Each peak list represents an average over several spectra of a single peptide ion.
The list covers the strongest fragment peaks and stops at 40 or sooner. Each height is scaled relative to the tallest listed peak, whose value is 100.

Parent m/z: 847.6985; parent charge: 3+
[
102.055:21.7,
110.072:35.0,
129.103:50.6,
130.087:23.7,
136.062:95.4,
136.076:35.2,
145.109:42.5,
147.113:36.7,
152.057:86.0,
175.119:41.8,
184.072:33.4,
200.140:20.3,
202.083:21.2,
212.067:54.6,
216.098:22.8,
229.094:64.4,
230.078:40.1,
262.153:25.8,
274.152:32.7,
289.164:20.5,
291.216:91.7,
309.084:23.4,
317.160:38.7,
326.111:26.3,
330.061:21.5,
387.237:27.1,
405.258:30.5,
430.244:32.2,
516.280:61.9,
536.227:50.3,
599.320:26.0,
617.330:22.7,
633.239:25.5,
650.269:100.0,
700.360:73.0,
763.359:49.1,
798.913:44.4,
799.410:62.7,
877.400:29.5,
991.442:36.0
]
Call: [+144.1021]-EIETTNNDNNNM[+15.9949]NNINSC[+57.0215]NR, secure, 99%
Mods: an iTRAQ 4-plex tag on the N-terminus, oxidation on M12 and carbamidomethylation on C18
Molecular formula: C93[13C]3H157N34[15N]O42S2
Monoisotopic mass: 2540.0738 Da
Matched intensity: 39%
Cleavages seen: 11 of 19
Residues whose order the peaks leave open: T5-M12, S17-C18
Peaks accounted for: immonium E (102.055); whole tag (145.109); y1 (175.119); b1 (274.152); y2 (289.164); b2 (387.237); b3 (516.280); y4 (536.227); b4-H2O (599.320); b4 (617.330); y5-NH3 (633.239); y5 (650.269); b5-H2O (700.360); y6 (763.359); y7 (877.400); y8 (991.442)

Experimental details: The specimen is from Plasmodium falciparum. Fragmentation was carried out by HCD.